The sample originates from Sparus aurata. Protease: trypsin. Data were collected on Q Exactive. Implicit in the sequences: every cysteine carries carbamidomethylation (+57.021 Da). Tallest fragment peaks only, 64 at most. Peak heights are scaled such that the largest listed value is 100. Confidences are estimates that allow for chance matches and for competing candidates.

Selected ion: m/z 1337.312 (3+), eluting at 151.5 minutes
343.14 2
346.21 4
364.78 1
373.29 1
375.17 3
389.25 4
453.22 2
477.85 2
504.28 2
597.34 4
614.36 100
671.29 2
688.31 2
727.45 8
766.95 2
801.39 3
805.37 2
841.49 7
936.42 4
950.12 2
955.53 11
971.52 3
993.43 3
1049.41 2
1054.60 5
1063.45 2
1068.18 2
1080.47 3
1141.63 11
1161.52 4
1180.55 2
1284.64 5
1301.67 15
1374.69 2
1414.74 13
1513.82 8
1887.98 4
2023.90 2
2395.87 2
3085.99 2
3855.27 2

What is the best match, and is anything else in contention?
* FVVASGEDMGSVEDESVDAVVCTLVLCSVNNIPQTLR | 0.99

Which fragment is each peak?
[(346.21, "b(3)"), (375.17, "int. CTL"), (389.25, "y(3)"), (504.28, "b(5)"), (597.34, "y(5)-NH3"), (614.36, "y(5)"), (727.45, "y(6)"), (805.37, "b(8)"), (841.49, "y(7)"), (936.42, "b(9)"), (955.53, "y(8)"), (993.43, "b(10)"), (1054.60, "y(9)"), (1080.47, "b(11)"), (1141.63, "y(10)"), (1161.52, "b(12)-H2O"), (1284.64, "y(11)-NH3"), (1301.67, "y(11)"), (1414.74, "y(12)"), (1513.82, "y(13)"), (1887.98, "y(16)"), (2023.90, "b(20)")]

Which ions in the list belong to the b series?
b3, b5, b8, b9, b10, b11 and b20.

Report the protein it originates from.
Thiol methyltransferase 1A (TMT1A, A0A671XVH7), residues 121 to 157.

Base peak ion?
m/z 614.36 corresponds to y(5), i.e. the last 5 residues (PQTLR), charge 1+.

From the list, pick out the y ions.
y3, y5, y6, y7, y8, y9, y10, y11, y12, y13 and y16.